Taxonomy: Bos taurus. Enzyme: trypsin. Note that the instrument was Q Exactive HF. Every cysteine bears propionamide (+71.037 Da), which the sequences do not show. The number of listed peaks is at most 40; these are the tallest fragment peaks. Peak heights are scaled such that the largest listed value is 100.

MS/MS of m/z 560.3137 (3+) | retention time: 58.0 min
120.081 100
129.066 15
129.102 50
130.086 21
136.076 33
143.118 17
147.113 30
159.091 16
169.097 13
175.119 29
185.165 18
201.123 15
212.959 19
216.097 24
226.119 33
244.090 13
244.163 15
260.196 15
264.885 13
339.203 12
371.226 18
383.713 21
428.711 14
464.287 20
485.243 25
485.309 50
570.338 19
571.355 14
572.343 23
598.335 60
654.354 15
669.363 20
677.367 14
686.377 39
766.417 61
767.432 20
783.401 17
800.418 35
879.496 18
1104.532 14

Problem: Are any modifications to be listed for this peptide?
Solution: No modification to report.

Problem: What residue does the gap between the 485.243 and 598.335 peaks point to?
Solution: The two peaks differ by 113.092; this matches leucine or isoleucine (L/I), residue mass 113.084.

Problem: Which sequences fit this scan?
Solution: FTVHIPALNNSPQLK - almost certain, 99%

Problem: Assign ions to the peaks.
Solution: imm(F) (120.081), y1-H2O (129.102), y1-NH3 (130.086), y1 (147.113), int PA (169.097), int TV (201.123), int PQ (226.119), y2 (260.196), y3-NH3 (371.226), b7²⁺ (383.713), b4 (485.243), y4 (485.309), a5 (570.338), y5 (572.343), b5 (598.335), y6-NH3 (669.363), b6-H2O (677.367), y6 (686.377), b7 (766.417), y7-NH3 (783.401), y7 (800.418), b8 (879.496)

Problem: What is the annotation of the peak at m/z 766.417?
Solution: m/z 766.417 = b7; the first 7 residues (FTVHIPA), charge 1+.

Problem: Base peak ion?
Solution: The ion at m/z 120.081 is imm(F), corresponding to the immonium ion of phenylalanine.

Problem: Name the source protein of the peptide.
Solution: Sorting nexin-15 (SNX15, Q148E7), residues 106 to 120.